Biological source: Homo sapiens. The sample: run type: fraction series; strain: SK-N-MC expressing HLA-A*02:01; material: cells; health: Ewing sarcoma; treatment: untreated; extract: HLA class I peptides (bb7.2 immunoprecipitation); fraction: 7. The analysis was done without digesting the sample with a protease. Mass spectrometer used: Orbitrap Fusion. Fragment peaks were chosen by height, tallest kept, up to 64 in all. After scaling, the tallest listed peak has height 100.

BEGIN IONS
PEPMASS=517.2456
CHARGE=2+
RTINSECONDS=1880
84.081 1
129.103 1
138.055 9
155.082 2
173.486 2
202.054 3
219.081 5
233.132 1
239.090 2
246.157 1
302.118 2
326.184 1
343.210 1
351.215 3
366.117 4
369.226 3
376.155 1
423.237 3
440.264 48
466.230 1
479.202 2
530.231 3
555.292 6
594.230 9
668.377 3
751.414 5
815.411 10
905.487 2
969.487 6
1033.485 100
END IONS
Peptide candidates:
- MSM(ox)IDPPRA - 99%
Precursor mass error: +3.3 ppm; Intensity explained: 86%; Cleavages seen: 6 of 8; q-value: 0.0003; Order not shown by the fragments: M1-S2, R8-A9
Ion assignments:
219.081,b2
246.157,y2
302.118,b3-CH4SO
326.184,y3-NH3
343.210,y3
351.215,int(PPR)
366.117,b3
376.155,int(M(ox)ID)
423.237,y4-NH3
440.264,y4
479.202,b4
530.231,b5-CH4SO
555.292,y5
594.230,b5
668.377,y6
751.414,y7-CH4SO
815.411,y7
1033.485,p